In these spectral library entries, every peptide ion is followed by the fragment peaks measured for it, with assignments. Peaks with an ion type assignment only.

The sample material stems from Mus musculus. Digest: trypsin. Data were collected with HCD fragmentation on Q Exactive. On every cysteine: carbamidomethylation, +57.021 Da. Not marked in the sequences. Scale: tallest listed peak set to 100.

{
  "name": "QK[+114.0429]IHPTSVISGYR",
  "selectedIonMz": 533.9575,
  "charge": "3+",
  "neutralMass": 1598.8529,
  "data": [[136.075, 26, "immonium Y"], [171.112, 10, "PT-28 internal"], [175.118, 15, "y1"], [181.097, 9, "PT-18 internal"], [199.108, 8, "PT internal"], [251.150, 11, "IH internal"], [354.177, 9, "b2-17"], [395.204, 18, "y3"], [444.739, 9, "b7-18^2+"], [482.235, 100, "y4"], [490.266, 35, "y9^2+"], [527.954, 7, "precursor-18^3+"], [558.792, 8, "y10^2+"], [595.320, 59, "y5"], [603.334, 25, "b10^2+"], [604.321, 22, "b4-17"], [694.387, 17, "y6"], [763.412, 7, "y7-18"], [781.418, 56, "y7"], [882.468, 18, "y8"], [979.518, 29, "y9"], [988.517, 8, "b8-17"]]
}
Probability: 0.99